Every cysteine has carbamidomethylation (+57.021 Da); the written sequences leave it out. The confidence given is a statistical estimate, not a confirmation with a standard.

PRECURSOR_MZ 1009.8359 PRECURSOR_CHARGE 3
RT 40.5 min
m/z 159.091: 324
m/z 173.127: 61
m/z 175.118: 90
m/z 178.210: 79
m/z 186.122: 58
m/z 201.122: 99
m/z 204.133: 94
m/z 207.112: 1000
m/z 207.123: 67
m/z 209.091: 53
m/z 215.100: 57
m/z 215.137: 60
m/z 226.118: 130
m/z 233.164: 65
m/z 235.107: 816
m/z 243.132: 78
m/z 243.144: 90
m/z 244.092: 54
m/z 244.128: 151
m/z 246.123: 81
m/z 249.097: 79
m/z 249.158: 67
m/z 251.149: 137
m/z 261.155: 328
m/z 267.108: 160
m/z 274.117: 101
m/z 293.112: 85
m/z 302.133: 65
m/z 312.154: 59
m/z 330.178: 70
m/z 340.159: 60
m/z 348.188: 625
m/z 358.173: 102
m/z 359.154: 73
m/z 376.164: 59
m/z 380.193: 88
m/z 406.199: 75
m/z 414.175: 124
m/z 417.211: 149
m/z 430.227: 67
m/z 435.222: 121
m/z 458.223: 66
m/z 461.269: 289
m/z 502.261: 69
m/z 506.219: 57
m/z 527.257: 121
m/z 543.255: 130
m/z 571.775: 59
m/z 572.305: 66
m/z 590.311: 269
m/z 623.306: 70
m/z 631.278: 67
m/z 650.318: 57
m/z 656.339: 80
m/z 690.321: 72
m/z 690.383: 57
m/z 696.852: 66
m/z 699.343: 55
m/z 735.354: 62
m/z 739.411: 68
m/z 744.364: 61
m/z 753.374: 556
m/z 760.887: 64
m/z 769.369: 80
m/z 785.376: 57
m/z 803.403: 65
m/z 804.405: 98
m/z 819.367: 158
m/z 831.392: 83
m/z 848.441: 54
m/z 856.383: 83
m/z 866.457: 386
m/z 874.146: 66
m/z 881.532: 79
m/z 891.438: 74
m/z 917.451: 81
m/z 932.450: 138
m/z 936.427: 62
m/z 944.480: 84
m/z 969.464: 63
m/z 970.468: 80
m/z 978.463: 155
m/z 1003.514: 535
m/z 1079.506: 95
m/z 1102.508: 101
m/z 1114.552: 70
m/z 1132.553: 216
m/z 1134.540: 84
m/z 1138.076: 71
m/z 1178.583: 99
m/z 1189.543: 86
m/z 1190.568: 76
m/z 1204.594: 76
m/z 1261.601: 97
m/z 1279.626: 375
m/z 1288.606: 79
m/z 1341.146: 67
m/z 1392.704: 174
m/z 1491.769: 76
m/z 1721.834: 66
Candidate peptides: {"SFLSWNKDTVKDDVIFEHLYELSGGK": 0.98}
Intensity explained: 71%
Cleavages seen: 18 of 25
From protein: DUF4290 domain-containing protein (Fjoh_0132, A5FNP9)
Position in protein: 158-183
Organism: Flavobacterium johnsoniae
Neutral mass: 3026.486 Da
Fragment annotation:
mz,ion
159.09,imm. W
173.13,internal-LS-CO
186.12,y2-H2O
201.12,internal-LS
204.13,y2
207.11,a2
215.10,internal-DV
215.14,internal-EL-CO
235.11,b2
243.13,internal-EL
243.14,y3-H2O
244.13,y3-NH3
246.12,internal-SW-CO
249.10,internal-EH-H2O
251.15,internal-HL
261.16,y3
267.11,internal-EH
274.12,internal-SW
293.11,internal-YE
330.18,b3-H2O
348.19,b3
358.17,internal-NKD
359.15,internal-KDD
380.19,internal-EHL
414.18,internal-FEH
417.21,b4-H2O
435.22,b4
458.22,internal-VKDD
461.27,y5
502.26,y9^2
527.26,internal-IFEH
543.26,internal-EHLY
572.31,y6-H2O
590.31,y6
696.85,y12^2
753.37,y7
848.44,y8-H2O
866.46,y8
978.46,b8
1003.51,y9
1079.51,b9
1114.55,y10-H2O
1132.55,y10
1138.08,b19^2
1178.58,b10
1261.60,y11-H2O
1279.63,y11
1392.70,y12
1491.77,y13
1721.83,y15

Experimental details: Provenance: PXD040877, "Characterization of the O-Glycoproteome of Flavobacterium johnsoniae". Organism(s): Flavobacterium johnsoniae UW101. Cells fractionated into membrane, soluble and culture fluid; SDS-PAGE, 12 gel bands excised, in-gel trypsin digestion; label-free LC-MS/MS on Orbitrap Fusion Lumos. Conditions of this sample: strain: UW101; material: soluble fraction; extract: SDS-PAGE gel bands, trypsin digest. The digestion used trypsin. The mass spectrometer was Orbitrap Fusion Lumos.